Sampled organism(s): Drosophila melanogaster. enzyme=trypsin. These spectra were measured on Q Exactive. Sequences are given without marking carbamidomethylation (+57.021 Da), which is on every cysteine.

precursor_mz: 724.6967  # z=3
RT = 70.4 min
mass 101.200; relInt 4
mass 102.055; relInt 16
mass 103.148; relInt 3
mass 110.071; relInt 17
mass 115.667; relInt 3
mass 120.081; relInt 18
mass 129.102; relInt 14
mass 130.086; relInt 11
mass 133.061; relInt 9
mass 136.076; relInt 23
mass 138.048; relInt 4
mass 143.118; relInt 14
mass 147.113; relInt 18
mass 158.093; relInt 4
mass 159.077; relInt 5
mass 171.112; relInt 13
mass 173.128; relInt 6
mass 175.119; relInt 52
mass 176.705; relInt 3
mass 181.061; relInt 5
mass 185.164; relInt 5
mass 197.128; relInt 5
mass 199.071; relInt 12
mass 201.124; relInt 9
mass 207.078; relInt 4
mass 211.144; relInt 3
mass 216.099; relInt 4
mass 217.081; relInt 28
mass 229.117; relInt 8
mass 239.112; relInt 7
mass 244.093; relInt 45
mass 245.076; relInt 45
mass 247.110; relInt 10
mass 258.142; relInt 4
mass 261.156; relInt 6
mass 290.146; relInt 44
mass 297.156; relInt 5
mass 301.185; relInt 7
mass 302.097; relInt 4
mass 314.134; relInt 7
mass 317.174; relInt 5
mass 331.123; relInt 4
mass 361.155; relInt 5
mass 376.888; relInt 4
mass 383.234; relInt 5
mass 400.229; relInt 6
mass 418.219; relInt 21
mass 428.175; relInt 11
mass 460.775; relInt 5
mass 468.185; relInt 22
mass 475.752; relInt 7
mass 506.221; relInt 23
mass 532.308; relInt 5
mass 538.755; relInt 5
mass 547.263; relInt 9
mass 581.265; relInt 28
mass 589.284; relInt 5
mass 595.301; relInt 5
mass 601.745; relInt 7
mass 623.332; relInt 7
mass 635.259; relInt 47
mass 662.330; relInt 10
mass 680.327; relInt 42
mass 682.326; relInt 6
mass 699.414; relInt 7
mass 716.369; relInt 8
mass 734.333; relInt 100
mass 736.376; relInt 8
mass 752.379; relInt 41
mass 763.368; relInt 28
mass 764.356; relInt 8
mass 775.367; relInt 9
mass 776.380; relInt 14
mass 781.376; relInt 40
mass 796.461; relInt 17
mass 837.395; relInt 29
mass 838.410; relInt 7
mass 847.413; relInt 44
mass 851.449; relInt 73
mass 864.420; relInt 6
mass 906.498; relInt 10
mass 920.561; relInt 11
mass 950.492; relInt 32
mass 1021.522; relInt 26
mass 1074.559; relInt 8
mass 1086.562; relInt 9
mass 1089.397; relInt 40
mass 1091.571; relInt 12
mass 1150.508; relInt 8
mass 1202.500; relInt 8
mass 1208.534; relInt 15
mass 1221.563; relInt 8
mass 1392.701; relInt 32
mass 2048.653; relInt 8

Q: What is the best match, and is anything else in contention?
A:
#1 HTNDIVTPTDNIVEESFIK	very high, 99%

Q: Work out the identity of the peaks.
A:
102.055,immonium E
110.071,immonium H
120.081,immonium F
129.102,y1-18
130.086,y1-17
147.113,y1
239.112,b2
314.134,internal PTD
331.123,internal TND
428.175,internal PTDN
468.185,b4
538.755,b10-18(2+)
581.265,b5
623.332,y5
662.330,b6-18
680.327,b6
752.379,y6
763.368,b7-18
764.356,b7-17
775.367,b14(2+)
781.376,b7
851.449,y7
1208.534,b11
Probably co-isolated: GLAEHTVEIASSEIVETDDR, 3+, precursor 724.35. Ions: b2 171.112, y1 175.119, y2 290.146, y4 506.221, y5 635.259, y7 847.413, b9 950.492, b10 1021.522, y10 1150.508